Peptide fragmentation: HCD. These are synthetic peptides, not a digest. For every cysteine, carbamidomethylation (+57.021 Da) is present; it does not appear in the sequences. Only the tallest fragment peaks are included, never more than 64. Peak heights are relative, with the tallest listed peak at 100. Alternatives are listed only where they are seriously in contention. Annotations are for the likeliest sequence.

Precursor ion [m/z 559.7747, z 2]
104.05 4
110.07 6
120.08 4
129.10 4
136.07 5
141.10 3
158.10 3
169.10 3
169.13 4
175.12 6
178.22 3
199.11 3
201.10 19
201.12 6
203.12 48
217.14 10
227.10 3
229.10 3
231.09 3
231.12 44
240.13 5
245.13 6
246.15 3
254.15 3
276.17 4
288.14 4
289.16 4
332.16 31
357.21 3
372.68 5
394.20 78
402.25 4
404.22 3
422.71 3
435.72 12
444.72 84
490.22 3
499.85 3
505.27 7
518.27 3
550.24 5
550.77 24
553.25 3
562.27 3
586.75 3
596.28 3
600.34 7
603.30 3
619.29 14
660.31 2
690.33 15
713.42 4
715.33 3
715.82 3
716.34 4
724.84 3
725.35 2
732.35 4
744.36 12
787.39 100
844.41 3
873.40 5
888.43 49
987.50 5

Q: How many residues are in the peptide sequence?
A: Length: 11 residues.

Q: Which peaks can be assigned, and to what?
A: 175.12 y1 +R, 289.16 y3 +GG, 402.25 y4 +L, 562.27 y5 +C, 619.29 y6 +G, 690.33 y7 +A, 787.39 y8 +P, 394.20 y8++, 888.43 y9 +T, 444.72 y9++, 987.50 y10 +V, 231.12 b2 +MV, 332.16 b3 +T, 435.72 y9-H2O++, 203.12 a2, 550.77 precursor-H2O++, 141.10 int PA-CO, 169.10 int PA, 199.11 int TP, 201.12 int VT, 104.05 Imm-M

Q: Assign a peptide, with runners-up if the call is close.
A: {"MVTPAGCLGGR": "confident, 99%"}